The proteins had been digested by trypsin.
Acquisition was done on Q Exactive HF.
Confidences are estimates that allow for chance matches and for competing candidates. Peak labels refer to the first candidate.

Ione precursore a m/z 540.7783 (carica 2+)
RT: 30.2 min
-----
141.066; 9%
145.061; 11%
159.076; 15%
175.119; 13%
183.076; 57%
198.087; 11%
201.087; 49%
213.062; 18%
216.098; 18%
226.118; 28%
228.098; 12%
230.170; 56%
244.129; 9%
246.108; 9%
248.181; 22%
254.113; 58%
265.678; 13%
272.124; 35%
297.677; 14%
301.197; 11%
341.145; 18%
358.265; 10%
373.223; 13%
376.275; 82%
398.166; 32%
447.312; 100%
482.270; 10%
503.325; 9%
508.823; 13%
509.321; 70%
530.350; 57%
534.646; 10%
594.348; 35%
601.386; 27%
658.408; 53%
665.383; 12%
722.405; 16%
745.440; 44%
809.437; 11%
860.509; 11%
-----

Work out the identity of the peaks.
y1 at 376.275 | y2 at 447.312 | y3 at 594.348 | y4 at 665.383 | y5 at 722.405 | y6 at 809.437 | b2 at 201.087 | b3 at 272.124 | y1-18 at 358.265 | y3-64 at 530.350 | y4-64 at 601.386 | y5-64 at 658.408 | y6-64 at 745.440 | b2-18 at 183.076 | b3-18 at 254.113 | b4-18 at 341.145 | b5-18 at 398.166 | a3 at 244.129 | internal SA-18 at 141.066 | internal SG at 145.061 | internal SA at 159.076 | internal ASG-18 at 198.087 | internal ASG at 216.098 | internal SAS-18 at 228.098 | internal SAS at 246.108 | cleaved tag at 230.170

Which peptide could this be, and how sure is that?
* (ac)-ASASGAM(ox)AK(tmt) - 99%

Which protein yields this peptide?
Vesicle-associated membrane protein-associated protein A (VAPA, A0A3Q2H6V0), residues 2 to 10.